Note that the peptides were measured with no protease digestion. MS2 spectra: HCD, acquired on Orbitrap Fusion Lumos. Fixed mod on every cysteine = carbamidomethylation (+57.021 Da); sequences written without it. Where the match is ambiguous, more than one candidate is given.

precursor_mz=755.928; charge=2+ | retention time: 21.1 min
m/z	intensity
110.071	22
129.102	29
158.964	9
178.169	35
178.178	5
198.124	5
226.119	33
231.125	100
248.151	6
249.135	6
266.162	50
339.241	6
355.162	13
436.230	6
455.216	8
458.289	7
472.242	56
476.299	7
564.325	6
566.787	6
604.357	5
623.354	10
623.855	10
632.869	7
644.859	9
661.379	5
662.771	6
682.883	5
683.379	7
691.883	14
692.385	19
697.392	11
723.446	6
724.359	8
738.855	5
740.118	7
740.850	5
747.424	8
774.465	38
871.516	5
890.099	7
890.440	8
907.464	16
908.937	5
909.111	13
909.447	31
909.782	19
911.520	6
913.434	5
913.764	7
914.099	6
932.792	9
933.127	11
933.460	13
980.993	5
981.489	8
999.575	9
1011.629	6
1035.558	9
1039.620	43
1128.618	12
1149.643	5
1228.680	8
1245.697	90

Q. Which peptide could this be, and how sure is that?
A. KHPIKHQGLPQEV
How sure: confident, 99%

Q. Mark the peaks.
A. imm. H (110.071) | int PQ-CO (198.124) | int PQ (226.119) | b2-H2O (248.151) | b2-NH3 (249.135) | b2 (266.162) | int PIK (339.241) | int PQE (355.162) | int HQGL (436.230) | y4-NH3 (455.216) | b4-H2O (458.289) | y4 (472.242) | b4 (476.299) | int PIKHQ (604.357) | y11^2+ (623.354) | y11^2+ iso1 (623.855) | b11^2+ (632.869) | int PIKHQG (661.379) | y12-H2O^2+ (682.883) | y12-H2O^2+ iso1 (683.379) | y12^2+ (691.883) | y12^2+ iso1 (692.385) | b12^2+ (697.392) | b6-H2O (723.446) | prec-NH3^2+ (747.424) | y8-NH3 (890.440) | y8 (907.464) | a9 (1011.629) | y9 (1035.558) | b9 (1039.620) | y11-NH3 (1228.680) | y11 (1245.697)

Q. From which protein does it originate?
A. Alpha-S1-casein (CSN1S1, P02662, Bos taurus), residues 18 to 30.

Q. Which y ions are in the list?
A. y4, y8, y9, y11 and y12.